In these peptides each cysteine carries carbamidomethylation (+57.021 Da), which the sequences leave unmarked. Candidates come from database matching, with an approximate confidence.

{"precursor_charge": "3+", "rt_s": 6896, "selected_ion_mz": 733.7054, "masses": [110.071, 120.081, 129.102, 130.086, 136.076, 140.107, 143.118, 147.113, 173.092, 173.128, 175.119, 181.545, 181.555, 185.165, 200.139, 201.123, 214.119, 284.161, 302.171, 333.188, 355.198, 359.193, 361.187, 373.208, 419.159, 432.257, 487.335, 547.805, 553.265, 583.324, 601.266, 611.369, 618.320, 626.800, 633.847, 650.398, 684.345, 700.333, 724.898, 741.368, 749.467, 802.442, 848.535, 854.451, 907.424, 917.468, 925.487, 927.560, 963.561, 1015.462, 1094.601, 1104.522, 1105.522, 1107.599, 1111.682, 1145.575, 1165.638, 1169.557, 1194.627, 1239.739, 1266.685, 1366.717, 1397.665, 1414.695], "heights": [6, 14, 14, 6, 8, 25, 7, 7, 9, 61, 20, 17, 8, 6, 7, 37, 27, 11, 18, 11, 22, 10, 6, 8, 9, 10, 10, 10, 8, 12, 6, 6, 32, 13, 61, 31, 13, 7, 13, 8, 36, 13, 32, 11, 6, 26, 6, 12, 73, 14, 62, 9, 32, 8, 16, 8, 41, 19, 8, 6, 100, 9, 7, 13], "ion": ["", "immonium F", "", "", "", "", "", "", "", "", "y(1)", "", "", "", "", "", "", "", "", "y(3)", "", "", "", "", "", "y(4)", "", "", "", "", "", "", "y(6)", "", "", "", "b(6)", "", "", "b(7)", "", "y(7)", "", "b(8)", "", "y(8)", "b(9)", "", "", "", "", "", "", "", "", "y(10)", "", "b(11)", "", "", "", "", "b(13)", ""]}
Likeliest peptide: ARPFPDGLAEDIDK[+56.0262]GEVSAR (strong, 90%)
Monoisotopic mass: 2198.0968 Da | Matched intensity: 17% | Cleavages seen: 12 of 19 | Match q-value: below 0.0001 | Protein match: Elongation factor 2 (EEF2, P13639) | Taxon: Homo sapiens | Residues whose order the peaks leave open: A1-D6, G15-E16, S18-A19

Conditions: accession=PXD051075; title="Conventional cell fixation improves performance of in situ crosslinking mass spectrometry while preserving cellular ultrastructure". Species listed for the study: Escherichia coli and Homo sapiens. Recorded for this sample: strain: A549; material: cells; treatment: 4% formaldehyde fixation; dose: 1 mM labeling reagent; time: 30 min labeling; medium: Ham's F-12K with 10% FBS. Protease for the digest: trypsin. Acquisition details: instrument Orbitrap Eclipse, fragmentation HCD.